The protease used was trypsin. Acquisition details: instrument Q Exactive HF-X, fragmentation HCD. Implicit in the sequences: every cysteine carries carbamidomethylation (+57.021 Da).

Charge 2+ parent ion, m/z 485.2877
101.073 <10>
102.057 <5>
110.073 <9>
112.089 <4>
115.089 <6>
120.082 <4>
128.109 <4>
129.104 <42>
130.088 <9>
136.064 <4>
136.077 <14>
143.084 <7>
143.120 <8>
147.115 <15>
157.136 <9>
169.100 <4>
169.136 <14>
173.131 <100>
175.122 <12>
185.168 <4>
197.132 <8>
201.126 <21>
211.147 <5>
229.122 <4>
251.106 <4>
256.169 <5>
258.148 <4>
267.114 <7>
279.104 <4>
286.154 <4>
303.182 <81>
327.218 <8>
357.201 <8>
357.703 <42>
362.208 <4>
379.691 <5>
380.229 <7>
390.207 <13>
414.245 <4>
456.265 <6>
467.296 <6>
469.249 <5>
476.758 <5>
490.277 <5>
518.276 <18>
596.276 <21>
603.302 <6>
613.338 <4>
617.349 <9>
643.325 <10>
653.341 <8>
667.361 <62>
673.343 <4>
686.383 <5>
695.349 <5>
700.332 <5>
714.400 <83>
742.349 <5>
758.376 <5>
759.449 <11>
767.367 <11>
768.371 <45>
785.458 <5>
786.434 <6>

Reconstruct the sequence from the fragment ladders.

Precursor m/z = 485.2877, charge = 2+, neutral mass = 968.561 Da.

y series, C-terminal residue first, counted from water plus a proton (19.018):
y1 175.122: +156.104 = R
y ion 518.276: +343.154 = a gap, left open
y ion 617.349: +99.073 = V
y ion 714.400: +97.051 = P
From the final y ion to the whole peptide (MH+): 255.17 = possibly R + V (order not shown)

The b ions, taken from the N-terminus, build up from a proton (1.007):
b2 143.084: +142.077 = tentatively A + A
b3 256.169: +113.085 = L/I

From these steps alone: {142.077}LPV{343.154}R. Each L may be isoleucine.

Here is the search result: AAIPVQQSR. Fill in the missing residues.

AA weighs 142.074, for the gap of 142.077.
QQS weighs 343.149, for the gap of 343.154.
Whole peptide: calculated 968.540 Da, measured 968.561.

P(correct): 0.90
Fragment matches: y6 at 714.400; y6++ at 357.703; y4 at 518.276; y1 at 175.122; imm. Q at 101.073; y5 at 617.349; b2 at 143.084; a2 at 115.089; b3 at 256.169; imm. R-NH3 at 112.089; y7++ at 414.245